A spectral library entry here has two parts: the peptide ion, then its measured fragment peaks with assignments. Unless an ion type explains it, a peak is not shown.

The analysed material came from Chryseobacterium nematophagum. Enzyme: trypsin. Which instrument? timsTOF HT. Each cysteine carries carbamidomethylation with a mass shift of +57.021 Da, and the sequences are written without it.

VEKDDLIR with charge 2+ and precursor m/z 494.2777
288.20;1 y2
401.29;12 y3
485.77;3 precursor-NH3++
499.29;1 y4-NH3
516.32;24 y4
587.27;1 b5
613.34;1 y5-H2O
614.31;1 y5-NH3
631.34;69 y5
742.41;8 y6-NH3
759.44;100 y6
870.47;14 y7-H2O
888.48;42 y7
987.54;20 precursor
Est. probability: 0.99

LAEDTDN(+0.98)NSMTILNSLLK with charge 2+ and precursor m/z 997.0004
429.20;4 b4
460.32;2 y4
574.36;12 y5
687.44;16 y6
742.28;2 b7-H2O
760.30;4 b7
800.53;2 y7
895.94;3 y16-H2O++
901.58;8 y8
961.37;3 b9
988.49;15 precursor-NH3++
1032.61;8 y9
1092.43;3 b10
1119.64;3 y10
1233.67;2 y11
1348.71;3 y12
1463.74;2 y13
1879.89;3 y17
1992.98;100 precursor
Est. probability: 0.95